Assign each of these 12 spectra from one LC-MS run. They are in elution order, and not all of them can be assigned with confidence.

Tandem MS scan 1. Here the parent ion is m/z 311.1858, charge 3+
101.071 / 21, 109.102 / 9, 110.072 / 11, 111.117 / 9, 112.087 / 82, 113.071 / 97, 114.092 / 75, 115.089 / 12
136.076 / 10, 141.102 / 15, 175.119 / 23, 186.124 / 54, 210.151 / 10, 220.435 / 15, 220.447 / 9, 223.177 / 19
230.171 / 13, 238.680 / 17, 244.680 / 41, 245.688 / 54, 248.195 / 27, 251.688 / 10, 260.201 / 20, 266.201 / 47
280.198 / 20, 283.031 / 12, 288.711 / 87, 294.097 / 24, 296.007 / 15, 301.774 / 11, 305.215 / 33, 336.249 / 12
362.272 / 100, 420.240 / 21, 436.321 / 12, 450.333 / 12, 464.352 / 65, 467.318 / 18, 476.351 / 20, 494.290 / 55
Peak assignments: none
Proposed peptide: no reliable match

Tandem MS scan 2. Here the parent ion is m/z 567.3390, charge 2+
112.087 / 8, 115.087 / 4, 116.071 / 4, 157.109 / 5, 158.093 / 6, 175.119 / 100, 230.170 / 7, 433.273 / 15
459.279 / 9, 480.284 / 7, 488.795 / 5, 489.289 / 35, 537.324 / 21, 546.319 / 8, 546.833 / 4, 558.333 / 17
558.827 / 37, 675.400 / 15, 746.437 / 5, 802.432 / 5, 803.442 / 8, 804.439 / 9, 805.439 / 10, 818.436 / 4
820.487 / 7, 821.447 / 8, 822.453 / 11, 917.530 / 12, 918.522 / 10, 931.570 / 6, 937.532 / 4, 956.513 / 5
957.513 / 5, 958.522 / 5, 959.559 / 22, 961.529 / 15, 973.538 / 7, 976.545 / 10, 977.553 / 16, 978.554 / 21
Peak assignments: none
Proposed peptide: unassigned

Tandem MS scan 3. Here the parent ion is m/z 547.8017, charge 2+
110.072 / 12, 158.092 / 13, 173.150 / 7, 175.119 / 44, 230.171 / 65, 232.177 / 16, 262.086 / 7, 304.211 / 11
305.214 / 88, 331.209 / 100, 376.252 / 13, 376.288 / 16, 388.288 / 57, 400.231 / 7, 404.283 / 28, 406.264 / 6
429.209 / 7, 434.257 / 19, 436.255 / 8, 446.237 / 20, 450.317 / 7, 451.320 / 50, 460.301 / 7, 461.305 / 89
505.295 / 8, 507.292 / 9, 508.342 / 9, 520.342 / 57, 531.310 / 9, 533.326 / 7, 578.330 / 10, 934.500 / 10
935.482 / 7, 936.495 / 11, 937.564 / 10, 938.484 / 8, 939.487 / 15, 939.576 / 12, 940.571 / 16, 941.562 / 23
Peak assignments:
* 158.092 = y1-NH3
* 175.119 = y1
* 305.214 = intact tag
* 331.209 = y3
* 429.209 = y4-NH3
* 436.255 = b1
* 446.237 = y4
Proposed peptide: [TMTpro]-MGRDGVR (medium)

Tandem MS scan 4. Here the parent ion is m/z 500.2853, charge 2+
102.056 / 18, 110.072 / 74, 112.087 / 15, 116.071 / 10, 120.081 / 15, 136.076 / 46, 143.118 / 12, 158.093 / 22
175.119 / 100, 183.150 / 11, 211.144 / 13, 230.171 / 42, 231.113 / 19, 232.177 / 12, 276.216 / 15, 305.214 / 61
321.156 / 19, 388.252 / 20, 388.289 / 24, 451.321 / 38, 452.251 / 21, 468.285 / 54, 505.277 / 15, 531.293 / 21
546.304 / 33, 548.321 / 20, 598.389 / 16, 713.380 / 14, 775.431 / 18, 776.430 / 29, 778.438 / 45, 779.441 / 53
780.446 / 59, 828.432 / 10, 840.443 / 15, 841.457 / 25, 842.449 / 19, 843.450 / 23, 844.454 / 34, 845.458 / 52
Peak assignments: none
Proposed peptide: unknown

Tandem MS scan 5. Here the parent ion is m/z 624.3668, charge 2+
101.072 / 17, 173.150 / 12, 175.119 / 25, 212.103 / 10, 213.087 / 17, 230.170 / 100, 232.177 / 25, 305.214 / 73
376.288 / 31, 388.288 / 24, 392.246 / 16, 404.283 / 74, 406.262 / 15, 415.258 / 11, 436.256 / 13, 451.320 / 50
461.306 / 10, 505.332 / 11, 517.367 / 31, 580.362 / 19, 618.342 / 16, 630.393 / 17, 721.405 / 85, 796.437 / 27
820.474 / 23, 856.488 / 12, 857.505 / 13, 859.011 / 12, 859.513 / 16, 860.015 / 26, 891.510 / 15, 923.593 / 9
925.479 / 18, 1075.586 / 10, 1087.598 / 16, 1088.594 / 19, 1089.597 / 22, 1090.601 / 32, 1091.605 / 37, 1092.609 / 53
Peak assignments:
* 101.072 = Imm-Q
* 175.119 = y1
* 305.214 = intact tag
* 392.246 = b1
* 461.306 = a2
* 618.342 = b3
* 630.393 = y5
* 856.488 = y7
Proposed peptide: [TMTpro]-SPELQTIR (very low)

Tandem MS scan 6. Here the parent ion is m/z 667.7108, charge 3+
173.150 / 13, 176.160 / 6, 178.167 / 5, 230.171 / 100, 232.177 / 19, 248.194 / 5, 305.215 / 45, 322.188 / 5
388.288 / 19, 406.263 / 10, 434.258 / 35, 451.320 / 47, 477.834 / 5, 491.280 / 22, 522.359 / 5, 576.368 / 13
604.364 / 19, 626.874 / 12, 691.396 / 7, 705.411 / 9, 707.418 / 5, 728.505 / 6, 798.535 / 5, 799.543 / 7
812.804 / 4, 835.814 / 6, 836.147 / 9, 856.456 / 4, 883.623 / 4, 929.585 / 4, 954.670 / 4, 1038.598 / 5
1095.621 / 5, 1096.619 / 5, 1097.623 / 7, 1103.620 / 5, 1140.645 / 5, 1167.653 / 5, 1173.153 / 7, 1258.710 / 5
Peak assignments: none
Proposed peptide: no confident match

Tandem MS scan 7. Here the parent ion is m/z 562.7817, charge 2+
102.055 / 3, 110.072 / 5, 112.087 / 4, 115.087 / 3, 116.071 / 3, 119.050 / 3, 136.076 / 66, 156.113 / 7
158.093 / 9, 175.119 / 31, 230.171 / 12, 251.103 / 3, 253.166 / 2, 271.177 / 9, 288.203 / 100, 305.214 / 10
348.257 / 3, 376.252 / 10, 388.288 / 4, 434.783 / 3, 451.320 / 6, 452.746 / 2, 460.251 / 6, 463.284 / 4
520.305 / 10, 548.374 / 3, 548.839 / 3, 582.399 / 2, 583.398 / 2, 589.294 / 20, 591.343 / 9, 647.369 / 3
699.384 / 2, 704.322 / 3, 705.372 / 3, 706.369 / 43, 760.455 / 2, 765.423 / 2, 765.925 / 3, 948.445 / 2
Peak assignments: none
Proposed peptide: no confident match

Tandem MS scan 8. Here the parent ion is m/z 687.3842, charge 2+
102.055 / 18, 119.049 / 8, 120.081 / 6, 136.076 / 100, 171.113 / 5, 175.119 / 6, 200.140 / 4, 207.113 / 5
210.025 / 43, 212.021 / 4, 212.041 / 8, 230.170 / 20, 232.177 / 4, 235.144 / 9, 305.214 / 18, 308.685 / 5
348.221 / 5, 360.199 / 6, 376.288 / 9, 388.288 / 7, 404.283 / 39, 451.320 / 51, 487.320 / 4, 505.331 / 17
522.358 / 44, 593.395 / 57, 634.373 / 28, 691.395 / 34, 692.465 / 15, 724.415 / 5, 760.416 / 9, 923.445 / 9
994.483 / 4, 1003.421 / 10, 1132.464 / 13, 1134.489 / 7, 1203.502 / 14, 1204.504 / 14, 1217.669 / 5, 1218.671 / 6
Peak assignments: none
Proposed peptide: no confident match

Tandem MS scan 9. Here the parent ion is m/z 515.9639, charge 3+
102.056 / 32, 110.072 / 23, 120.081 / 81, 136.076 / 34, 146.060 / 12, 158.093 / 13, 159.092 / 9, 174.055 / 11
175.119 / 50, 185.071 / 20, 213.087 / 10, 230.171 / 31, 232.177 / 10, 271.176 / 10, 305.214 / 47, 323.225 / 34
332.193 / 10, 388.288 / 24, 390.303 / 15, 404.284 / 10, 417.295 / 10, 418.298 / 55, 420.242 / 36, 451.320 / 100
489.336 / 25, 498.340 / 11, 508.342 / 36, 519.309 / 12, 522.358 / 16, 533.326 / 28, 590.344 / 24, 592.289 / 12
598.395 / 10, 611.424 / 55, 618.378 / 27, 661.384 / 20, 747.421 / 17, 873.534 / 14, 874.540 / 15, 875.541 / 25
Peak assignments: none
Proposed peptide: unidentified

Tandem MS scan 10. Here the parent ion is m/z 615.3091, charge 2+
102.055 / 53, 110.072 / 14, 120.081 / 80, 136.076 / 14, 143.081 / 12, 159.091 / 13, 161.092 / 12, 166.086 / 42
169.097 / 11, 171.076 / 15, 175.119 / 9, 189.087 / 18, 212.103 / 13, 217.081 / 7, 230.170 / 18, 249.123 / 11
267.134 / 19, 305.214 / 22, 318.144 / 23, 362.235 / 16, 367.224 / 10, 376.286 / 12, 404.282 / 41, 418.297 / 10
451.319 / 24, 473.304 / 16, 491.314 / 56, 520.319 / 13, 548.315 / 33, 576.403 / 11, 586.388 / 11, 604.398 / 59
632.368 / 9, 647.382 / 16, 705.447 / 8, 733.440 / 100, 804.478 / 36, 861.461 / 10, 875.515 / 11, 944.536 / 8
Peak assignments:
* 102.055 = Imm-E
* 120.081 = Imm-F
* 159.091 = Imm-W
* 166.086 = y1
* 305.214 = intact tag
* 362.235 = b1
* 520.319 = a2
* 548.315 = b2
* 647.382 = b3
Proposed peptide: [TMTpro]-GWVSENSF (very low)

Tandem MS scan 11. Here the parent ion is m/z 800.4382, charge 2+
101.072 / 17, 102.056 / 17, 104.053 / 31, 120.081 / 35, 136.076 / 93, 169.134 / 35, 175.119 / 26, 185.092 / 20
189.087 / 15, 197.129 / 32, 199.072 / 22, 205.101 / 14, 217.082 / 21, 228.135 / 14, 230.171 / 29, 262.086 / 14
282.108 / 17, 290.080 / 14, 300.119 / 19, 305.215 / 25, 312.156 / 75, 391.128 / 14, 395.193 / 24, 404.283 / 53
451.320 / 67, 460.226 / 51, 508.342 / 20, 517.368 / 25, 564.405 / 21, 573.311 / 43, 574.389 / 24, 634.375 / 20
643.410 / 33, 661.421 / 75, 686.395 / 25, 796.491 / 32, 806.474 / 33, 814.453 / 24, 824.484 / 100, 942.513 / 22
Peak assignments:
* 104.053 = Imm-M
* 136.076 = Imm-Y
* 305.215 = intact tag
* 312.156 = internal PVD
* 404.283 = b1
* 517.368 = b2
* 574.389 = b3
* 643.410 = b4-H2O
* 661.421 = b4
* 796.491 = a5
* 806.474 = b5-H2O
* 824.484 = b5
Proposed peptide: [TMTpro]-VLGSYPVDTTML (low)

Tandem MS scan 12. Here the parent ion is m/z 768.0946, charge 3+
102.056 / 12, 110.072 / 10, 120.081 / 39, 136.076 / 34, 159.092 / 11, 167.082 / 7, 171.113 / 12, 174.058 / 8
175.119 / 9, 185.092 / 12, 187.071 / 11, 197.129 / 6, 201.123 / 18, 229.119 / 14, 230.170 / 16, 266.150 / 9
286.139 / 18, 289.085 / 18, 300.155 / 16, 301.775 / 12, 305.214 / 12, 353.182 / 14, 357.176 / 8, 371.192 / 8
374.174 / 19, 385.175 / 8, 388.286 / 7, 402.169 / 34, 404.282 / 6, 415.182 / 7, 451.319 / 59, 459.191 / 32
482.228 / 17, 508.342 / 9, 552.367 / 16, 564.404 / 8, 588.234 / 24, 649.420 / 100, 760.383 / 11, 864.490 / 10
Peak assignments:
* 102.056 = Imm-E
* 167.082 = internal PS-H2O
* 171.113 = internal IG
* 174.058 = b1
* 185.092 = internal PS
* 187.071 = internal GE
* 201.123 = internal SI
* 229.119 = internal DI
* 286.139 = internal DIG
* 289.085 = b2
* 300.155 = internal IGE
* 305.214 = intact tag
* 357.176 = internal GEVA
* 371.192 = internal PSVS
* 374.174 = a3
* 402.169 = b3
* 415.182 = internal DIGE
* 451.319 = y1
* 459.191 = b4
* 552.367 = y2
* 588.234 = b5
* 649.420 = y3
Proposed peptide: [Acetyl]-MDIGEIIGEVAPSVSIPTK[TMTpro] (fairly high)

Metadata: The sample was obtained from Arabidopsis thaliana. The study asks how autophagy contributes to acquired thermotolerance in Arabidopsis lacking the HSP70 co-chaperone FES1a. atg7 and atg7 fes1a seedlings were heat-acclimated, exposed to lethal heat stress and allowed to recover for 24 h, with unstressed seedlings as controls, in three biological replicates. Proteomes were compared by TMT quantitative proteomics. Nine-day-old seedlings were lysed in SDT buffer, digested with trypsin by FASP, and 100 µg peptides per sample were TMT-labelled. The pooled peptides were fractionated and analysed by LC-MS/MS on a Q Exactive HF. Experimental condition: material: seedlings; medium: MS solid medium. The proteins underwent trypsin digestion. Spectra from Q Exactive HF, fragmentation method HCD.